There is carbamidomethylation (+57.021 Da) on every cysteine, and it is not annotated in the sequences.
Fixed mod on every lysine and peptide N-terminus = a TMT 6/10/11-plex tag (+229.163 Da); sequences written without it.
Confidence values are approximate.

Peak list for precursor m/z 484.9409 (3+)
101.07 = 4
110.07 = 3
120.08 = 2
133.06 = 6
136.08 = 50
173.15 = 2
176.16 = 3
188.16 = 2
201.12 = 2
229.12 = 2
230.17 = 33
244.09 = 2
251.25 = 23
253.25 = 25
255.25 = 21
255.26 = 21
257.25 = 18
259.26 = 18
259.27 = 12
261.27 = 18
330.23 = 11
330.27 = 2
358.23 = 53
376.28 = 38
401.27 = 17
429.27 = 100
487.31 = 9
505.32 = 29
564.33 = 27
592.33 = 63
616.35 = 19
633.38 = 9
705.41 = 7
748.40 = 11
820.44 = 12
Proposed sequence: QAYIDQEK (prob. 0.99)
Molecular formula: C59[13C]8H107N13[15N]2O20
Calculated mass: 1451.8026 Da
Error: -1.2 ppm
Explained intensity: 74%
Bonds covered: 7 of 7
Source protein: Dolichyl-diphosphooligosaccharide--protein glycosyltransferase subunit 1 (MGAL_10B066712, A0A8B6DCU4)
Organism: Mytilus galloprovincialis
Annotation: immonium Q at 101.07 | immonium Y at 136.08 | ID-CO internal at 201.12 | ID internal at 229.12 | whole tag at 230.17 | DQ internal at 244.09 | a1 at 330.23 | b1 at 358.23 | y1 at 376.28 | a2 at 401.27 | b2 at 429.27 | y2-H2O at 487.31 | y2 at 505.32 | a3 at 564.33 | b3 at 592.33 | y3-NH3 at 616.35 | y3 at 633.38 | b4 at 705.41 | y4 at 748.40 | b5 at 820.44

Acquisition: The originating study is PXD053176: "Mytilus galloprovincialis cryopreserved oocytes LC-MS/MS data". Organism of origin: Mytilus galloprovincialis. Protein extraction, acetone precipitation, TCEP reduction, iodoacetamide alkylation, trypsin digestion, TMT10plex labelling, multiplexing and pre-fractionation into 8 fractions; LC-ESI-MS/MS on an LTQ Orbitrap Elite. The sample: material: oocytes; multiplexed conditions: seawater control, DMSO 1.5 M, ethylene glycol 1.5 M, each cryoprotectant with flash freezing or monitored slow freezing; fraction: 3. Enzyme: trypsin. The measurements were made on LTQ Orbitrap Elite.